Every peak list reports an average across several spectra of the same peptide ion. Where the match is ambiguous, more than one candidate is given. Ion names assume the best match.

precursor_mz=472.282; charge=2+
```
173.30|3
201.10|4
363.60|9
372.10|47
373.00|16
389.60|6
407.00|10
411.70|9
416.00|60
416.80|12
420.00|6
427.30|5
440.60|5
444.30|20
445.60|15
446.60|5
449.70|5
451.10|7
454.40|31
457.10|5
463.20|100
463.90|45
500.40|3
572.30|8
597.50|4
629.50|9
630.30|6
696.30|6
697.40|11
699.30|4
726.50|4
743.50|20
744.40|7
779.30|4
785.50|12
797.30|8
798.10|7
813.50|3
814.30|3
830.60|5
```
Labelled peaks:
| m/z | ion |
|---|---|
| 444.30 | y(4) |
| 572.30 | y(5) +K |
| 629.50 | y(6) +G |
| 743.50 | y(7) +N |
| 830.60 | y(8) +S |
| 416.00 | y(8)^2+ |
| 201.10 | b(2) +LS |
| 372.10 | b(4) +NG |
| 500.40 | b(5) +K |
| 696.30 | b(7) +PV |
| 797.30 | b(8) +T |
| 427.30 | y(4)-NH3 |
| 813.50 | y(8)-NH3 |
| 779.30 | b(8)-H2O |
| 463.20 | prec-H2O^2+ |
| 373.00 | b(4) 13C |
| 744.40 | y(7) 13C |
Shortlist: {"LSNGKPVTK": 0.99}
PTMs: none; Formula: C41H74N12O13; Share of listed intensity explained: 59%; Backbone bonds with an ion: 7 of 8; Protein: Malate synthase A (aceB, P08997); Taxon: Escherichia coli; Order not fixed by the main ion series: P6-V7

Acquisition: The sample analysed here came from Escherichia coli. Ion dissociation was performed by CID. Fragments were measured at unit resolution, so match them within 0.5 m/z.